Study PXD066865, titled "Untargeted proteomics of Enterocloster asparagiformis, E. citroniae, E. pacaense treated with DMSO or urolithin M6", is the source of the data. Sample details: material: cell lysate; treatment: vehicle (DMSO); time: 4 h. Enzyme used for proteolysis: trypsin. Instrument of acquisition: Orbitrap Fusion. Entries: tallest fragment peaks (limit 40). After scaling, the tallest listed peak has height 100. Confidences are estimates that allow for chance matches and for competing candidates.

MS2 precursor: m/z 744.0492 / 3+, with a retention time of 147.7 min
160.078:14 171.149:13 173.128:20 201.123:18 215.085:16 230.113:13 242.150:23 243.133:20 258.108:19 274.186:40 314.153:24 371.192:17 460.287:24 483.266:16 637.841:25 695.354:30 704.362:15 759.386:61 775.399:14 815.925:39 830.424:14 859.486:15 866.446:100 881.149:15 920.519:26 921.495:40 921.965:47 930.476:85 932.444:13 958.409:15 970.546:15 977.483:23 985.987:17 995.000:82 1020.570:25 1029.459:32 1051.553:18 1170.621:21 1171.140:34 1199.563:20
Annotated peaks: 866.446 = y15^2, 930.476 = y16^2, 995.000 = y17^2, 759.386 = y13^2, 921.965 = y16-17^2, 815.925 = y14^2, 695.354 = y12^2, 637.841 = y11^2, 460.287 = y4, 242.150 = b3, 243.133 = int LE, 258.108 = int EQ, 1051.553 = y18^2, 985.987 = y17-18^2, 371.192 = b4, 704.362 = y6, 775.399 = y7, 230.113 = int QT
Putative IDs:
  GALEQTIQDTERLAEDLATR, firm
Mods: none | Molecular formula: C92H156N28O36 | Calculated mass: 2229.1237 Da | Bonds covered: 11 of 19 | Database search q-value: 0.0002 | Residues whose order the peaks leave open: G1-A2, T10-L13, E15-D16, L17-R20